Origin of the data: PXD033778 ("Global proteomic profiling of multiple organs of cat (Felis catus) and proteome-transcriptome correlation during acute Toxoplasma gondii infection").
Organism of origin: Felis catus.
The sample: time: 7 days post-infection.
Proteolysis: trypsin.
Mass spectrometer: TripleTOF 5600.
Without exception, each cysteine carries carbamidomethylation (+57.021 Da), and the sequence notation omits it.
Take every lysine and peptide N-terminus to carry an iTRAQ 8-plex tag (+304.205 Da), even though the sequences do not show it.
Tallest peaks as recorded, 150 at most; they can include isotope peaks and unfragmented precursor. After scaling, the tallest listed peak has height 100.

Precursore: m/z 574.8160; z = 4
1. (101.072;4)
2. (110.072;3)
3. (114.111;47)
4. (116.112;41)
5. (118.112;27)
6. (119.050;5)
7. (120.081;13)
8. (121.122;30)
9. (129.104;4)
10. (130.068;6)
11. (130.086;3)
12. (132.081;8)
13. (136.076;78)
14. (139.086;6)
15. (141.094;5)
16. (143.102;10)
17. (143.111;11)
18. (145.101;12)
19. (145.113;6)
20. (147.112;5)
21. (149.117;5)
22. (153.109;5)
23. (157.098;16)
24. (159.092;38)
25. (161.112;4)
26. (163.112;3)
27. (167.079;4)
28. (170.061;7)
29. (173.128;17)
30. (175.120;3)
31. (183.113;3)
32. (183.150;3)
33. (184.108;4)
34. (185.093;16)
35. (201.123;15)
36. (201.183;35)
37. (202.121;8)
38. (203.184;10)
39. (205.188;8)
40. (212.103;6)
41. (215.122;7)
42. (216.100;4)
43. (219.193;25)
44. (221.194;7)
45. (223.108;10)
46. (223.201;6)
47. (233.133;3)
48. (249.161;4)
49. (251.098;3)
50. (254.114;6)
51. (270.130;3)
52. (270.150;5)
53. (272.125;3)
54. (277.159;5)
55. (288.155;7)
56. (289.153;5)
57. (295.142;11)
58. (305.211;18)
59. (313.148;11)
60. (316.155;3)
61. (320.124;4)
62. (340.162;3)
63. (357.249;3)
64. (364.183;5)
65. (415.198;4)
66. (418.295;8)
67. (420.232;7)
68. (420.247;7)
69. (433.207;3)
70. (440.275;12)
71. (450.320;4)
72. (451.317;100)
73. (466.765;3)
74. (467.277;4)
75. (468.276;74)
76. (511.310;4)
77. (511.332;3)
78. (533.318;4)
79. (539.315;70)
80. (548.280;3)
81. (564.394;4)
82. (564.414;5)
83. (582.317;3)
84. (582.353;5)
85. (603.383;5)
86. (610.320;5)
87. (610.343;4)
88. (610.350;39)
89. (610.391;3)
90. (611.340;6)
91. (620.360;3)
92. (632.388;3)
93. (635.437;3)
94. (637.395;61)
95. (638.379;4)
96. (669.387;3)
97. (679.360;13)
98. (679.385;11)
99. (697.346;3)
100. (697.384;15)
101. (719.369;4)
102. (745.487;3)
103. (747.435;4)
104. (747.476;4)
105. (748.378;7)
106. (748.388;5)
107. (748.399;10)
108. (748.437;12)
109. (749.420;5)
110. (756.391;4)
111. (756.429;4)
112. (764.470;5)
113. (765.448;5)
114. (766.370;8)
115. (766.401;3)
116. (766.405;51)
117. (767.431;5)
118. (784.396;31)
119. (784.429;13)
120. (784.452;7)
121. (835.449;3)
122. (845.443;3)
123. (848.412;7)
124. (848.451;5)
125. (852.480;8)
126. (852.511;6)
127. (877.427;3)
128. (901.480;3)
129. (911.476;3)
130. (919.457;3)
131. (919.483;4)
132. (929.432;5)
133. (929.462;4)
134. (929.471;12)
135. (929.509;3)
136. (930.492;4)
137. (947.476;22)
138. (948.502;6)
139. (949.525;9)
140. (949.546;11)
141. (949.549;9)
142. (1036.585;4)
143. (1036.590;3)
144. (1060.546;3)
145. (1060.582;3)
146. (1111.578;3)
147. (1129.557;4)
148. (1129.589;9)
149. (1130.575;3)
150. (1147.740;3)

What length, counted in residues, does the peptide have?
Its length is 15 residues.

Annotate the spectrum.
101.072 = Imm-Q | 114.111 = reporter ion | 116.112 = reporter ion | 118.112 = reporter ion | 121.122 = reporter ion | 136.076 = Imm-Y | 157.098 = SP-28 internal | 159.092 = Imm-W | 173.128 = LS-28 internal | 183.113 = LS-18 internal | 185.093 = SP internal | 201.123 = LS internal | 216.100 = SQ internal | 254.114 = SPS-18 internal | 272.125 = SPS internal | 288.155 = SLS internal | 295.142 = PSQ-18 internal | 305.211 = whole tag | 313.148 = PSQ internal | 440.275 = a1 | 451.317 = y1 | 466.765 = y5-17^2 | 468.276 = b1 | 511.310 = a2 | 539.315 = b2 | 582.353 = a3 | 610.343 = y8-17^2 | 610.350 = b3 | 620.360 = y2-17 | 637.395 = y2 | 669.387 = a4 | 679.360 = b4-18 | 697.384 = b4 | 748.399 = y10-17^2 | 748.437 = y3-17 | 765.448 = y3 | 766.405 = b5-18 | 784.429 = b5 | 835.449 = y4-17 | 852.480 = y4 | 919.483 = a6 | 929.471 = b6-18 | 947.476 = b6 | 949.546 = y5 | 1036.585 = y6 | 1060.546 = b7 | 1129.589 = b8-18

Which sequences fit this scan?
1. YAASSYLSLSPSQWK	99%

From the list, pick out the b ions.
b1, b2, b3, b4, b5, b6 and b7.

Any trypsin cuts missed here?
Missed sites: 0.

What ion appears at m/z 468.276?
The peak at m/z 468.276 belongs to b1, i.e. the first residue (Y), charge 1+.

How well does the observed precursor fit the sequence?
The theoretical m/z is 574.8163, which gives an error of -0.5 ppm.